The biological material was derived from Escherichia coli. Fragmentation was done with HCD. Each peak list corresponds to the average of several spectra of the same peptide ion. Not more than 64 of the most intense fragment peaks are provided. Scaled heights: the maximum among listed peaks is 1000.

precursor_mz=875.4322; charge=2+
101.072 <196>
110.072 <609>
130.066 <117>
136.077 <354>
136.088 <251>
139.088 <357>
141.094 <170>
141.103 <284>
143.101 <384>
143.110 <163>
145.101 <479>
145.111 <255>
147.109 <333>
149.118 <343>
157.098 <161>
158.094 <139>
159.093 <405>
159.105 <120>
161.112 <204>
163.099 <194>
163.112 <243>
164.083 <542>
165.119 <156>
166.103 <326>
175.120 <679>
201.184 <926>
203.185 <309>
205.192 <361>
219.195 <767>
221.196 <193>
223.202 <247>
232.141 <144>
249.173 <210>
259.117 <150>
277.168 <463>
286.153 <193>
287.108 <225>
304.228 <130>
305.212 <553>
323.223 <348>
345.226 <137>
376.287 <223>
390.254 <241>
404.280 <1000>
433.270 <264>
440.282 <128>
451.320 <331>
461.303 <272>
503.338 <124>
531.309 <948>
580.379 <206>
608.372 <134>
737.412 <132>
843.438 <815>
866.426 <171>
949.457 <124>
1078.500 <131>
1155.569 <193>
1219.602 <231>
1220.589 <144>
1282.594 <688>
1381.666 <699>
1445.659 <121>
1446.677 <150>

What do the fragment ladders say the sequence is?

The uncharged mass of the precursor at m/z 875.4322 (2+) is 1748.850 Da.

Starting from water plus a proton (19.018), the y series reads from the C-terminus:
y1 175.120: +156.102 = R
y2 232.141: +57.021 = G
y3 345.226: +113.085 = L/I
y4 531.309: +186.083 = W
y 866.426: +335.117 = unidentified residues
MH+ minus the last y ion: 883.43 = unidentified residues

b series, reading in from the N-terminus, initial value a proton (1.007):
b1 404.280: +403.273 = V with the terminal +304.21
b2 461.303: +57.023 = G
b3 608.372: +147.069 = F
b4 737.412: +129.040 = E

The complement of y 866.426 lies 147.03 from b 737.412: M(+15.99)

From these steps alone: (+304.21)-VGFEM(+15.99)<335.117>WLGR. L stands for leucine or isoleucine, which have the same mass.

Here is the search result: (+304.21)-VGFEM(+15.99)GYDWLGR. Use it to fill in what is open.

335.117 = GYD (calculated 335.112)
The whole peptide comes to 1748.850 Da, against 1748.850 measured.

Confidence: 99%
Peak annotations: {"immonium Y": 136.077, "y1-NH3": 158.094, "immonium W": 159.093, "y1": 175.120, "y2": 232.141, "whole tag": 305.212, "y3": 345.226, "a1": 376.287, "b1": 404.280, "b2": 461.303, "y4": 531.309, "a3": 580.379, "b3": 608.372, "b4": 737.412, "parent-CH4SO(2+)": 843.438, "y7": 866.426, "y8-CH4SO": 949.457, "y9-CH4SO": 1078.500, "b8-CH4SO": 1155.569, "y11-CH4SO": 1282.594}